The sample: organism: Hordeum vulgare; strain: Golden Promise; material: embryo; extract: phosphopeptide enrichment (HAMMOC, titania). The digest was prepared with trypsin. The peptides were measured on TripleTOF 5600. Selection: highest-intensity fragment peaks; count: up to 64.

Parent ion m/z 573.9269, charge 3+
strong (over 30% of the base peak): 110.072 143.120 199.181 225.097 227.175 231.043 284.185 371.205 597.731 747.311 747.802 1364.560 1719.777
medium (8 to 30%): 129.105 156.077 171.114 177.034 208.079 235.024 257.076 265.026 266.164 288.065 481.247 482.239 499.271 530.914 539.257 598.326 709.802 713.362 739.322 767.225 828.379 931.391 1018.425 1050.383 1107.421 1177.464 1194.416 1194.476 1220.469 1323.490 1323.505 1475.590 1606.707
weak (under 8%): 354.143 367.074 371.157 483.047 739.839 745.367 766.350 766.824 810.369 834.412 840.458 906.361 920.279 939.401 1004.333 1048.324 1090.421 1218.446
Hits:
- LLGISC(gsh)DDVQSHK	0.65
- LLGLSC(gsh)DDVQSHK	0.15
These differ only by I and L, which have the same mass.
Observed mass: 1718.759 Da
Fragment ions (first sequence):
y3+	371.205
y4+	499.271
y5+	598.326
y6+	713.362
y7+	828.379
y9+	1323.490
y11++	747.311
y12+	1606.707
b2+	227.175
y2-H2O+	266.164
y4-H2O+	481.247
y4-NH3+	482.239
y7-H2O+	810.369
y8-H2O+	1218.446
y11-H2O+	1475.590
a2+	199.181
prec+	1719.777
internal LG-CO	143.120
internal LG	171.114
internal SH	225.097
immonium H	110.072